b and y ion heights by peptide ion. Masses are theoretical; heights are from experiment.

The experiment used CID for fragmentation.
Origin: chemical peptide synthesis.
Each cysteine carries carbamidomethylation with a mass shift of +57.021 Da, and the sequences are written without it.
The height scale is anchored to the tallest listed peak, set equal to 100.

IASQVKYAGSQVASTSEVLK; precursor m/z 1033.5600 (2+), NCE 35
<peaks>
359.265  4 "y3"
400.219  3 "b4"
488.308  3 "y4"
499.287  18 "b5"
503.272  1 "b10(2+)"
531.295  1 "y10(2+)"
567.301  1 "b11(2+)"
574.812  1 "y11(2+)"
575.340  12 "y5"
603.322  1 "y12(2+)"
616.835  3 "b12(2+)"
627.382  7 "b6"
638.841  1 "y13(2+)"
652.354  2 "b13(2+)"
676.388  10 "y6"
695.870  1 "b14(2+)"
720.372  2 "y14(2+)"
746.394  1 "b15(2+)"
763.420  30 "y7"
784.420  17 "y15(2+)"
789.910  2 "b16(2+)"
790.446  31 "b7"
834.457  59 "y8"
854.431  4 "b17(2+)"
861.483  41 "b8"
897.983  3 "y17(2+)"
903.965  4 "b18(2+)"
918.504  14 "b9"
933.525  27 "y9"
941.499  31 "y18(2+)"
960.507  5 "b19(2+)"
977.018  5 "y19(2+)"
1005.536  9 "b10"
1061.584  9 "y10"
1133.595  11 "b11"
1148.616  22 "y11"
1205.637  100 "y12"
1232.663  22 "b12"
1276.674  94 "y13"
1303.700  16 "b13"
1390.733  7 "b14"
1439.738  96 "y14"
1491.780  3 "b15"
1567.833  40 "y15"
1578.812  2 "b16"
1666.901  6 "y16"
1707.855  7 "b17"
1806.923  7 "b18"
1881.992  1 "y18"
1920.007  1 "b19"
</peaks>

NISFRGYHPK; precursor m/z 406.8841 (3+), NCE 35
<peaks>
147.113  1 "y1"
191.116  1 "y3(2+)"
228.134  10 "b2"
244.166  1 "y2"
301.158  1 "y5(2+)"
315.166  1 "b3"
338.182  1 "b6(2+)"
379.209  1 "y6(2+)"
381.224  3 "y3"
419.714  1 "b7(2+)"
452.743  3 "y7(2+)"
462.235  1 "b4"
488.243  1 "b8(2+)"
496.259  100 "y8(2+)"
536.770  1 "b9(2+)"
544.288  1 "y4"
552.801  4 "y9(2+)"
601.309  1 "y5"
618.336  1 "b5"
757.410  1 "y6"
</peaks>

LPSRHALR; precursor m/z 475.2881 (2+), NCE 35
<peaks>
175.119  61 "y1"
211.144  6 "b2"
248.653  3 "y4(2+)"
288.203  5 "y2"
296.172  2 "b5(2+)"
298.176  2 "b3"
326.704  7 "y5(2+)"
331.690  18 "b6(2+)"
359.240  9 "y3"
370.220  21 "y6(2+)"
388.232  33 "b7(2+)"
418.746  43 "y7(2+)"
454.277  25 "b4"
496.299  48 "y4"
591.336  7 "b5"
652.400  2 "y5"
662.373  20 "b6"
739.432  3 "y6"
775.457  100 "b7"
836.485  1 "y7"
</peaks>

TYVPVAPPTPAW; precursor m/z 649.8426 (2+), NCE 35
<peaks>
205.097  6 "y1"
265.118  5 "b2"
276.134  1 "y2"
364.187  7 "b3"
373.187  4 "y3"
461.239  1 "b4"
474.235  1 "y4"
560.308  9 "b5"
571.287  1 "y5"
631.345  100 "b6"
668.340  94 "y6"
728.398  1 "b7"
739.377  12 "y7"
825.451  1 "b8"
838.446  1 "y8"
926.498  5 "b9"
935.499  21 "y9"
1034.567  1 "y10"
1094.588  13 "b11"
</peaks>

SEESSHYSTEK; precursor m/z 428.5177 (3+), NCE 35
<peaks>
147.113  3 "y1"
189.105  20 "y3(2+)"
217.082  32 "b2"
232.621  1 "y4(2+)"
276.155  1 "y2"
314.153  2 "y5(2+)"
329.127  3 "b6(2+)"
346.124  4 "b3"
377.203  2 "y3"
382.682  9 "y6(2+)"
426.198  1 "y7(2+)"
433.157  1 "b4"
454.175  1 "b8(2+)"
464.235  4 "y4"
469.714  31 "y8(2+)"
504.699  3 "b9(2+)"
520.189  4 "b5"
534.236  100 "y9(2+)"
569.220  2 "b10(2+)"
598.757  6 "y10(2+)"
627.298  4 "y5"
657.247  1 "b6"
764.357  1 "y6"
820.311  1 "b7"
851.389  1 "y7"
907.343  1 "b8"
938.421  1 "y8"
1008.391  1 "b9"
</peaks>

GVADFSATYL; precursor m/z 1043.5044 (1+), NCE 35
<peaks>
295.165  1 "y2"
343.161  1 "b4"
396.213  1 "y3"
467.250  1 "y4"
490.230  5 "b5"
554.282  4 "y5"
577.262  5 "b6"
648.299  18 "b7"
701.350  3 "y6"
749.346  38 "b8"
816.377  2 "y7"
887.415  4 "y8"
912.410  100 "b9"
986.483  1 "y9"
</peaks>

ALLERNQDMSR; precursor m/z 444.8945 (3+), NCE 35
<peaks>
175.119  1 "y1"
185.128  12 "b2"
197.099  1 "y3(2+)"
262.151  1 "y2"
292.182  1 "b5(2+)"
298.213  3 "b3"
318.642  1 "y5(2+)"
349.203  1 "b6(2+)"
393.191  3 "y3"
413.233  3 "b7(2+)"
427.255  3 "b4"
453.714  4 "y7(2+)"
470.746  3 "b8(2+)"
508.218  4 "y4"
518.235  17 "y8(2+)"
536.266  1 "b9(2+)"
574.777  100 "y9(2+)"
579.782  1 "b10(2+)"
583.356  1 "b5"
631.320  3 "y10(2+)"
636.277  1 "y5"
697.399  1 "b6"
750.320  1 "y6"
940.485  1 "b8"
</peaks>

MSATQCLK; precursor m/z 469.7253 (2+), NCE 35
<peaks>
147.113  10 "y1"
219.080  9 "b2"
260.197  10 "y2"
290.117  2 "b3"
325.171  1 "y5(2+)"
360.689  3 "y6(2+)"
391.165  42 "b4"
404.205  5 "y7(2+)"
420.228  8 "y3"
519.223  2 "b5"
548.286  100 "y4"
649.334  17 "y5"
679.254  7 "b6"
720.371  30 "y6"
792.338  10 "b7"
807.403  21 "y7"
</peaks>

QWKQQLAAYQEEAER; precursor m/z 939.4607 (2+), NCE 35
<peaks>
304.162  1 "y2"
315.145  3 "b2"
375.199  10 "y3"
442.243  3 "b7(2+)"
443.240  7 "b3"
498.225  3 "y8(2+)"
504.241  11 "y4"
559.293  7 "b9(2+)"
571.299  7 "b4"
590.286  5 "y10(2+)"
623.322  3 "b10(2+)"
633.284  13 "y5"
699.357  7 "b5"
718.344  11 "y12(2+)"
752.365  5 "b12(2+)"
761.342  40 "y6"
782.392  78 "y13(2+)"
787.884  5 "b13(2+)"
812.441  10 "b6"
852.405  6 "b14(2+)"
875.431  100 "y14(2+)"
883.478  15 "b7"
924.406  80 "y7"
954.516  6 "b8"
995.443  55 "y8"
1066.480  59 "y9"
1117.579  9 "b9"
1179.564  39 "y10"
1245.637  4 "b10"
1307.623  34 "y11"
1374.680  7 "b11"
1435.681  31 "y12"
1503.723  4 "b12"
1563.776  12 "y13"
1574.760  1 "b13"
1703.802  44 "b14"
</peaks>

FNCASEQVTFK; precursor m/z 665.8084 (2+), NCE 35
<peaks>
262.119  23 "b2"
294.181  14 "y2"
376.203  1 "y6(2+)"
395.229  50 "y3"
422.149  32 "b3"
455.237  2 "y8(2+)"
493.186  15 "b4"
494.297  26 "y4"
535.253  57 "y9(2+)"
580.218  9 "b5"
592.274  23 "y10(2+)"
622.356  35 "y5"
709.261  6 "b6"
751.398  32 "y6"
837.320  8 "b7"
838.430  100 "y7"
909.468  84 "y8"
936.388  24 "b8"
1037.436  8 "b9"
1069.498  88 "y9"
1183.541  4 "y10"
1184.504  11 "b10"
</peaks>

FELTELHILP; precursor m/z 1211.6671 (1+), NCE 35
<peaks>
390.202  1 "b3"
479.298  1 "y4"
491.250  1 "b4"
592.382  1 "y5"
620.293  1 "b5"
721.424  1 "y6"
733.377  1 "b6"
822.472  1 "y7"
870.436  13 "b7"
935.556  1 "y8"
983.520  46 "b8"
1064.599  1 "y9"
1096.604  100 "b9"
</peaks>

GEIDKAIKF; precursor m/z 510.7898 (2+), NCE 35
<peaks>
166.086  10 "y1"
187.071  16 "b2"
239.655  1 "y4(2+)"
272.142  2 "b5(2+)"
294.181  30 "y2"
300.155  5 "b3"
303.702  2 "y5(2+)"
361.216  2 "y6(2+)"
364.203  1 "b7(2+)"
407.265  5 "y3"
415.182  9 "b4"
417.758  66 "y7(2+)"
428.250  18 "b8(2+)"
478.302  11 "y4"
482.279  3 "y8(2+)"
543.277  6 "b5"
606.397  22 "y5"
614.314  14 "b6"
721.424  31 "y6"
727.398  100 "b7"
834.508  20 "y7"
855.493  18 "b8"
963.551  1 "y8"
</peaks>